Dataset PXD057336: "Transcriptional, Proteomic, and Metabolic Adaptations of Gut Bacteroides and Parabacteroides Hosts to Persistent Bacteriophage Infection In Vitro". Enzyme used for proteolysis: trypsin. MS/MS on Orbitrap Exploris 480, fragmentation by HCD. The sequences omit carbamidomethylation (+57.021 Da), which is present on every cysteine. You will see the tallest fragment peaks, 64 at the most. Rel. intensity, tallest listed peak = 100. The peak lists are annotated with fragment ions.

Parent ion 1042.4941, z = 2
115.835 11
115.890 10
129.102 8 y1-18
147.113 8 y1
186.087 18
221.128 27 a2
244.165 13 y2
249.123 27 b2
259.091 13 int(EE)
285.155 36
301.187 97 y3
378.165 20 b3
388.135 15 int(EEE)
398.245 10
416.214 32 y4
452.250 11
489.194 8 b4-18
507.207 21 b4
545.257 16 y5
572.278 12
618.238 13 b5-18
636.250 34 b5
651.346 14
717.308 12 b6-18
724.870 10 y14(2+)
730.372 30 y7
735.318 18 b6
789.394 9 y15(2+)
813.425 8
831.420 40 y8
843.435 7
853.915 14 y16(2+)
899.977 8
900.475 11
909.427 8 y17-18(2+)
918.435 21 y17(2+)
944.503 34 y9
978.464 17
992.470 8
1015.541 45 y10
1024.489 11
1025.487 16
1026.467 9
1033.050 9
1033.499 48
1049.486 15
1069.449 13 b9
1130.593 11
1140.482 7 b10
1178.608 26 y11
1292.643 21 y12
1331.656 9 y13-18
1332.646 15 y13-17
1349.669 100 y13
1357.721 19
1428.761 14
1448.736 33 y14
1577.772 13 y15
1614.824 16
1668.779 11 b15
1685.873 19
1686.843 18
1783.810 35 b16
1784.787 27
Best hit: TFEEEVGNYALTGKEN[Deamidated]GPK, confident
Modified residues: deamidation on N16 | Elemental formula: C91H138N22O34 | Calculated monoisotopic mass: 2082.9746 Da | Bond coverage: 16 of 18 | Measured neutral mass: 2082.974 Da | Order not fixed by the main ion series: T1-F2, G13-K14